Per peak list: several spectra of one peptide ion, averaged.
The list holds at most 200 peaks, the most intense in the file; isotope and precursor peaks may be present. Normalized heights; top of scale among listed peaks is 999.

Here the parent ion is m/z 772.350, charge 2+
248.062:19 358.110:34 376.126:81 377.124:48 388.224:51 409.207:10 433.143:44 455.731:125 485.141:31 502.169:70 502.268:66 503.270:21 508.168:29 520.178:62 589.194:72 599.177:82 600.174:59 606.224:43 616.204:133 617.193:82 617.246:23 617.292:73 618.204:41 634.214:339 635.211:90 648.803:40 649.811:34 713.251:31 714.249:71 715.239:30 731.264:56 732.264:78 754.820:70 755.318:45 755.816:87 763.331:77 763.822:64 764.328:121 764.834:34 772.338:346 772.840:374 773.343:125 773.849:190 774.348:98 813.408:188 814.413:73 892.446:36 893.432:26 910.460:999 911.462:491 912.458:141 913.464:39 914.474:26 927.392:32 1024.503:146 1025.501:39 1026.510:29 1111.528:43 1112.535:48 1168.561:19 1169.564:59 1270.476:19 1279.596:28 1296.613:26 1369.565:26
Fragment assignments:
ion	m/z
y8	910.460
y8 M+1	911.462
precursor++ M+1	772.840
precursor++	772.338
b6	634.214
precursor++ M+3	773.849
y7	813.408
y9	1024.503
y8 M+2	912.458
b6-H2O	616.204
precursor++ M+2	773.343
y8++	455.731
b6 M+1	635.211
b6-NH3	617.193
b3	376.126
precursor-H2O++	763.331
y7 M+1	814.413
y5	617.292
b7-NH3	714.249
b5-H2O	502.169
y4	502.268
precursor-NH3++	763.822
b5	520.178
b7	731.264
y3	388.224
y10 M+1	1112.535
b4	433.143
a6	606.224
y10	1111.528
b6-NH3 M+1	618.204
y12++	648.803
y8 M+3	913.464
y9 M+1	1025.501
y8-H2O	892.446
b3-H2O	358.110
b9	927.392
b7-H2O	713.251
y9 M+2	1026.510
y12-NH3	1279.596
y8-NH3	893.432
b13	1369.565
y12	1296.613
y4 M+1	503.270
b12	1270.476
b2	248.062
y11	1168.561
int PPVD	409.207
Top candidate: C(+57.02)SQGSNPPVDNNVR 99%
Elemental formula: C60H98N22O24S; Monoisotopic mass: 1542.6845 Da; Matched intensity: 84%; Backbone bonds with an ion: 11 of 13

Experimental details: The sample is from Zea mays. MS/MS fragmentation: CID.